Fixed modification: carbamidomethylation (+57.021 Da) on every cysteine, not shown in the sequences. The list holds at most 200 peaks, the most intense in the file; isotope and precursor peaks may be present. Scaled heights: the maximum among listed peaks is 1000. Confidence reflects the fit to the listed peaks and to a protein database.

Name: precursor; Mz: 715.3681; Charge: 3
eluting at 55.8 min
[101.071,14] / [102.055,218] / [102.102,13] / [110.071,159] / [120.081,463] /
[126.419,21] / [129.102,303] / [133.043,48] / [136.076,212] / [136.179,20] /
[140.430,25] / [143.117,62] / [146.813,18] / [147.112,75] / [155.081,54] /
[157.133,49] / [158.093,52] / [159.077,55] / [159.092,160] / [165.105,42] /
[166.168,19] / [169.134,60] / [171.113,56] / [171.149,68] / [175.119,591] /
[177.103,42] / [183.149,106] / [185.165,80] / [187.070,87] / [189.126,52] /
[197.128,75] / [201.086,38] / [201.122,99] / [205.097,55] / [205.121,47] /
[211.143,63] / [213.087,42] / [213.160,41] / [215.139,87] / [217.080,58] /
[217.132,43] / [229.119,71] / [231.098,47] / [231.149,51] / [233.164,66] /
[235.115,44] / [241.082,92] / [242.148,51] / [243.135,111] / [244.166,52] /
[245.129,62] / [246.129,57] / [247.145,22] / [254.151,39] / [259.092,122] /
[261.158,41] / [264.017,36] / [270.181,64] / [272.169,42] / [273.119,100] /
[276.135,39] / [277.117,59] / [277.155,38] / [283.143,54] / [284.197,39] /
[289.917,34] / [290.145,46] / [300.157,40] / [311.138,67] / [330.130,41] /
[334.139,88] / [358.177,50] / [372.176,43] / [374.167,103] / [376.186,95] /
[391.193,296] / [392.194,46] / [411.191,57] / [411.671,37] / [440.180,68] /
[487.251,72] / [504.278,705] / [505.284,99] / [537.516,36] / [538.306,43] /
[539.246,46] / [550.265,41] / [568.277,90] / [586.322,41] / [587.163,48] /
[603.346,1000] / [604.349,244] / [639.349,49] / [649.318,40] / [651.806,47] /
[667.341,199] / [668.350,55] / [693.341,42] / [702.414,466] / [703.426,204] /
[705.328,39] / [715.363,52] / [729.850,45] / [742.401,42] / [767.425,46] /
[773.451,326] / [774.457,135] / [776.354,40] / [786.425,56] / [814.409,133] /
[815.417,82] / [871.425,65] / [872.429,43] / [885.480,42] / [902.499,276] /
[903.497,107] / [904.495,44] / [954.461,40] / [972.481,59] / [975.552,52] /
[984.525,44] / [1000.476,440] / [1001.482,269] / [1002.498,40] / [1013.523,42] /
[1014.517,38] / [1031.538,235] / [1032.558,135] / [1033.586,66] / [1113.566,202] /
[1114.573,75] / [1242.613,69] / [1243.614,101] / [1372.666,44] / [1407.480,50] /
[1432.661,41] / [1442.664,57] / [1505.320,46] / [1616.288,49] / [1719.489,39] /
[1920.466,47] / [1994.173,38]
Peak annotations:
175.119 → y1
290.145 → y2
391.193 → y3
504.278 → y4
603.346 → y5
702.414 → y6
773.451 → y7
902.499 → y8
1031.538 → y9
568.277 → b4
667.341 → b5
814.409 → b6
871.425 → b7
1000.476 → b8
1113.566 → b9
1242.613 → b10
158.093 → y1-NH3
273.119 → y2-NH3
374.167 → y3-NH3
487.251 → y4-NH3
586.322 → y5-NH3
1013.523 → y9-H2O
550.265 → b4-H2O
639.349 → a5
972.481 → a8
715.363 → parent 3+
143.117 → int. AV-CO
159.077 → int. GE-CO
171.113 → int. AV
177.103 → int. FG-CO
185.165 → int. VI-CO
187.070 → int. GE
197.128 → int. IT-H2O
201.086 → int. EA
201.122 → int. EV-CO
205.097 → int. FG
213.160 → int. VI
215.139 → int. IT
217.080 → int. TD
229.119 → int. EV
231.098 → int. EE-CO
241.082 → int. EE-H2O
243.135 → int. EI
247.145 → int. VF
259.092 → int. EE
270.181 → int. AVV
277.117 → int. FE
283.143 → int. YF-CO
300.157 → int. GEI
311.138 → int. YF
330.130 → int. EEA
334.139 → int. FGE
358.177 → int. FEV-H2O
372.176 → int. EIE
376.186 → int. FEV
440.180 → int. YFE
539.246 → int. YFEV
102.055 → imm E
120.081 → imm F
136.076 → imm Y
392.194 → y3 iso1
505.284 → y4 iso1
604.349 → y5 iso1
668.350 → b5 iso1
774.457 → y7 iso1
815.417 → b6 iso1
872.429 → b7 iso1
903.497 → y8 iso1
904.495 → y8 iso2
1001.482 → b8 iso1
1114.573 → b9 iso1
1243.614 → b10 iso1
Leading candidate: KYFEVFGEIEEAVVITDR
Estimated probability: 0.99
Alternative assignments: none close
PTMs: none
Molecular formula: C99H150N22O31
Calculated mass: 2143.0837 Da
Mass error: -0.6 ppm
Intensity explained: 72%
Backbone bonds with an ion: 14 of 17
Order not fixed by the main ion series: K1-E4

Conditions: Fragmented using HCD. Origin: chemical peptide synthesis.